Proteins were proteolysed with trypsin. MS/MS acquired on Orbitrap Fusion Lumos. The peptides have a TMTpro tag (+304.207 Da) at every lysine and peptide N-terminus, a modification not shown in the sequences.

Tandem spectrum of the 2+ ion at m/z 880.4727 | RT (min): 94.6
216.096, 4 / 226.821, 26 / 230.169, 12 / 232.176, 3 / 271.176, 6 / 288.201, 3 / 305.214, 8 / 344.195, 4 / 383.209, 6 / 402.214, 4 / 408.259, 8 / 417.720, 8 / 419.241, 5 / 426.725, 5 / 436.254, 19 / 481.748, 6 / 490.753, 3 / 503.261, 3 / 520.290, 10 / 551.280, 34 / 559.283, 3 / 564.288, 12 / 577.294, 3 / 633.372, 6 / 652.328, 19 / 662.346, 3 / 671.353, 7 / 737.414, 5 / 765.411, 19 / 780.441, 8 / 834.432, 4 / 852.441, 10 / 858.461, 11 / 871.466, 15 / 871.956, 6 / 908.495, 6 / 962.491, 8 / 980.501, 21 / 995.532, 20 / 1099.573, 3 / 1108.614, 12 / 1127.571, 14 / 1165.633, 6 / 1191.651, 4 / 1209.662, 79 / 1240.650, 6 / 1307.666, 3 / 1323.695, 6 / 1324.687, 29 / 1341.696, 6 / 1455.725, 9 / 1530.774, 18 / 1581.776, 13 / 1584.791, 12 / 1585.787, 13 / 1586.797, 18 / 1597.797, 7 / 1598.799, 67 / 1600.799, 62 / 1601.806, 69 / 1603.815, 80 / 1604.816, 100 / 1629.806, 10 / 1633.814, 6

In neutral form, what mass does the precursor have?
1758.931 Da, i.e. (m/z − 1.00728) × 2.

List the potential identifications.
MDTISQFLTMIR (99%)

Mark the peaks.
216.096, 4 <none> / 226.821, 26 <none> / 230.169, 12 <none> / 232.176, 3 <none> / 271.176, 6 <y2-NH3+> / 288.201, 3 <y2+> / 305.214, 8 <tag ion> / 344.195, 4 <none> / 383.209, 6 <none> / 402.214, 4 <y3-NH3+> / 408.259, 8 <a1+> / 417.720, 8 <none> / 419.241, 5 <y3+> / 426.725, 5 <none> / 436.254, 19 <b1+> / 481.748, 6 <none> / 490.753, 3 <none> / 503.261, 3 <y4-NH3+> / 520.290, 10 <y4+> / 551.280, 34 <b2+> / 559.283, 3 <none> / 564.288, 12 <none> / 577.294, 3 <none> / 633.372, 6 <y5+> / 652.328, 19 <b3+> / 662.346, 3 <none> / 671.353, 7 <none> / 737.414, 5 <a4+> / 765.411, 19 <b4+> / 780.441, 8 <y6+> / 834.432, 4 <b5-H2O+> / 852.441, 10 <b5+> / 858.461, 11 <none> / 871.466, 15 <precursor-H2O++> / 871.956, 6 <precursor-NH3++> / 908.495, 6 <y7+> / 962.491, 8 <b6-H2O+> / 980.501, 21 <b6+> / 995.532, 20 <y8+> / 1099.573, 3 <a7+> / 1108.614, 12 <y9+> / 1127.571, 14 <b7+> / 1165.633, 6 <none> / 1191.651, 4 <y10-H2O+> / 1209.662, 79 <y10+> / 1240.650, 6 <b8+> / 1307.666, 3 <y11-NH3+> / 1323.695, 6 <b9-H2O+> / 1324.687, 29 <y11+> / 1341.696, 6 <b9+> / 1455.725, 9 <b10-NH3+> / 1530.774, 18 <none> / 1581.776, 13 <none> / 1584.791, 12 <none> / 1585.787, 13 <none> / 1586.797, 18 <none> / 1597.797, 7 <none> / 1598.799, 67 <none> / 1600.799, 62 <none> / 1601.806, 69 <none> / 1603.815, 80 <none> / 1604.816, 100 <none> / 1629.806, 10 <none> / 1633.814, 6 <none>

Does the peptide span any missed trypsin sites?
No site was missed.

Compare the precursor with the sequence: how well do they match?
From the calculated m/z, 880.4739, an error of -1.4 ppm follows.